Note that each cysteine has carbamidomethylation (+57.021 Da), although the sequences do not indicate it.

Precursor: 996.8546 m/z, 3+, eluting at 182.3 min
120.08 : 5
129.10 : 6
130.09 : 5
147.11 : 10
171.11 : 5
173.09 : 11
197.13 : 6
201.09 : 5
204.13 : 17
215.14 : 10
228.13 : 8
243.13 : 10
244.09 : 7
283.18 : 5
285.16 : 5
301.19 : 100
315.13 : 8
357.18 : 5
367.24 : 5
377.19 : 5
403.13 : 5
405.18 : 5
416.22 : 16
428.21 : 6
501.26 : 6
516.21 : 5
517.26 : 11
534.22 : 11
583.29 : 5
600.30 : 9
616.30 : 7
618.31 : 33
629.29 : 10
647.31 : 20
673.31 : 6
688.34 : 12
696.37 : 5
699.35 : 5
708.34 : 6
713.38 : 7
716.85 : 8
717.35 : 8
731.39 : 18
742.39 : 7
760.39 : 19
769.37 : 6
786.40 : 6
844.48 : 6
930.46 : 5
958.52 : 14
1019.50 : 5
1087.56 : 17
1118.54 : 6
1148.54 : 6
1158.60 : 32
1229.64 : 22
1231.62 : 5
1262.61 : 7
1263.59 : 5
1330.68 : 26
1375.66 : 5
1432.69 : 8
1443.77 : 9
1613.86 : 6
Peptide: IESM[Oxidation]GLLSTAENLGLLTAAENLLTTDPGK (0.99)
Mods: oxidation on M4
Elemental formula: C128H218N32O47S
Calculated mass: 2987.5373 Da
Explained intensity: 81%
Source protein: Uncharacterized protein (D9Q98_005489, A0A9D4TLX4)
Species: Chlorella vulgaris
Stretches of unproven order: I1-E2, S3-G5, S8-A10, N12-L13
Explained peaks: 129.10: y1-H2O; 130.09: y1-NH3; 147.11: y1; 171.11: internal-GL; 173.09: internal-TA; 201.09: internal-AE; 204.13: y2; 215.14: a2; 228.13: internal-NL; 243.13: b2; 244.09: internal-EN; 283.18: y3-H2O; 285.16: internal-NLG; 301.19: y3; 315.13: internal-AEN; 357.18: internal-ENL; 405.18: internal-SM[Oxidation]GL; 416.22: y4; 428.21: internal-AENL; 516.21: b5-H2O; 517.26: y5; 534.22: b5; 600.30: y6-H2O; 618.31: y6; 629.29: b6-H2O; 647.31: b6; 713.38: y7-H2O; 731.39: y7; 742.39: b7-H2O; 760.39: b7; 844.48: y8; 930.46: b9-H2O; 958.52: y9; 1019.50: b10; 1087.56: y10; 1148.54: b11; 1158.60: y11; 1229.64: y12; 1330.68: y13; 1375.66: b13; 1432.69: b14; 1443.77: y14; 1613.86: y16

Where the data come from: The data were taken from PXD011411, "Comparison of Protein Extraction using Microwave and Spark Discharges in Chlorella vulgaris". The sample was obtained from Chlorella vulgaris. Experimental condition: material: whole cells; treatment: spark discharge; extract: pellet; time: directly processed. Digestion: trypsin. Instrument and fragmentation method: Q Exactive, HCD.